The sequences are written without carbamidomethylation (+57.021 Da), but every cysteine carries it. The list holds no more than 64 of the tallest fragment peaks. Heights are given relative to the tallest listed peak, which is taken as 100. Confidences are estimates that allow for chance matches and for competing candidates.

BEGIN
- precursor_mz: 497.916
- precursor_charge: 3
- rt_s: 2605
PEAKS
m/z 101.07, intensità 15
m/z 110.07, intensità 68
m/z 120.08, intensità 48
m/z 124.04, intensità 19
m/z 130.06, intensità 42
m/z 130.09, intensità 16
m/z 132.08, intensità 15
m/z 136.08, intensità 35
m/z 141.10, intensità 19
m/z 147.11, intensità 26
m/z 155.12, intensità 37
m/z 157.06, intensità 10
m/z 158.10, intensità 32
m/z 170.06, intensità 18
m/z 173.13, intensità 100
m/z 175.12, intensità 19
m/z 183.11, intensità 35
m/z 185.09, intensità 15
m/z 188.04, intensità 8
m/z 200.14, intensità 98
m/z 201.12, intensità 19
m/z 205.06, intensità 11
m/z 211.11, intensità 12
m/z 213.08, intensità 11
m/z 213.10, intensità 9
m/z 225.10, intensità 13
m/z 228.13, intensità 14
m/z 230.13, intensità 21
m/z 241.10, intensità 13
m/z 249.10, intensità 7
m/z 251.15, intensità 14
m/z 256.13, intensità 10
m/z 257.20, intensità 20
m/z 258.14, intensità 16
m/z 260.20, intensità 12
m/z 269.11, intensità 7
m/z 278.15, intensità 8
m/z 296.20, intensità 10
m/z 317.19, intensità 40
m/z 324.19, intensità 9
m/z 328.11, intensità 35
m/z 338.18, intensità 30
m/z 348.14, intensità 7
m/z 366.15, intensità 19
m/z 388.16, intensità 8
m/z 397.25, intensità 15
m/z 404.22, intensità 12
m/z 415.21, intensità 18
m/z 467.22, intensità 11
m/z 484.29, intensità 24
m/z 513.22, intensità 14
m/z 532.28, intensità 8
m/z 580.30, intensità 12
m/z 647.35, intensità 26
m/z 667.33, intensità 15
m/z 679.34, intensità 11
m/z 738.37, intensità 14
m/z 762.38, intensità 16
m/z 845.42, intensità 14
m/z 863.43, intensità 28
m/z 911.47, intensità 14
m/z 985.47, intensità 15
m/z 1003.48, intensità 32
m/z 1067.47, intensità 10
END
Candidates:
1) NNHFIQASLEYR	0.99
Theoretical neutral mass: 1490.7266 Da
Backbone bonds with an ion: 8 of 11
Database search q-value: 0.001
Source protein: Autotransporter domain-containing protein (HMPREF9195_01204, A0AA87NRW3)
Protein positions: 617-628
Residues the ladder does not order: N1-H3, I5-Q6
Peak identities:
101.07	immonium Q
110.07	immonium H
120.08	immonium F
136.08	immonium Y
175.12	y1
338.18	y2
348.14	b3-H2O
366.15	b3
467.22	y3
513.22	b4
580.30	y4
667.33	y5
738.37	y6
Likely co-fragmented peptide: NLSLGM(ox)TDYSHLK/3 at m/z 498.91, with y1 147.11, b2 228.13, y2 260.20, y3 397.25, y4 484.29, y5 647.35, y6 762.38, y9 1067.47

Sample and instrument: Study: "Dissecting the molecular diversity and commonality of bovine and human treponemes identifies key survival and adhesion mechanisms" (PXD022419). Recorded for this sample: material: cell pellet. The protein sample was treated with trypsin for digestion. The spectra were recorded on Q Exactive.